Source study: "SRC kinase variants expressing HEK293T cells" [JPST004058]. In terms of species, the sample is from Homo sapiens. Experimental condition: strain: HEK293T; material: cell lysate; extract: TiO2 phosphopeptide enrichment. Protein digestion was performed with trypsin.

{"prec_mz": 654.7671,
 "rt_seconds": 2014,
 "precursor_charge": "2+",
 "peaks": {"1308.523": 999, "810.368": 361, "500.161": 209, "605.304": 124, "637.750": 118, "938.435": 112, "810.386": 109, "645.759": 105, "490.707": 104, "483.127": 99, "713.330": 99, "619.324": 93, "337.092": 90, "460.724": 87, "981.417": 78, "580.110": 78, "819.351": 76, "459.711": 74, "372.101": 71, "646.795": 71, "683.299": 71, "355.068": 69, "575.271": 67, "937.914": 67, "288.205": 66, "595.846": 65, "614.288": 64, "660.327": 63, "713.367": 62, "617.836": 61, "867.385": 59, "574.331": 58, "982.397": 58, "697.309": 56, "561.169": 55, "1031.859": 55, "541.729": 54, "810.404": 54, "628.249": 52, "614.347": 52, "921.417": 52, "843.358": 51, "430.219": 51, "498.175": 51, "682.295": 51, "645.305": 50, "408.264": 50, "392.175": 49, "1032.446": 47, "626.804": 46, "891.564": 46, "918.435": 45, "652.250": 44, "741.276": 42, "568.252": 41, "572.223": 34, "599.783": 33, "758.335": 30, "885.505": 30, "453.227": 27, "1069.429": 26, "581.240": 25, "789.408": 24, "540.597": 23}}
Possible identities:
1) FY[Phospho]VHNDMFR	strong, 90%
Theoretical neutral mass: 1307.5158 Da | Precursor mass error: +2.9 ppm | Bond coverage: 6 of 8 | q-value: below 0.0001 | Protein's organism: Homo sapiens | Order not fixed by the main ion series: M7-R9
Peak annotations: 453.227 y3, 459.711 y7 2+, 568.252 y4, 572.223 y8-H2O 2+, 581.240 y8 2+, 645.759 parent-H2O 2+, 682.295 y5, 741.276 b5, 819.351 y6, 918.435 y7, 1308.523 parent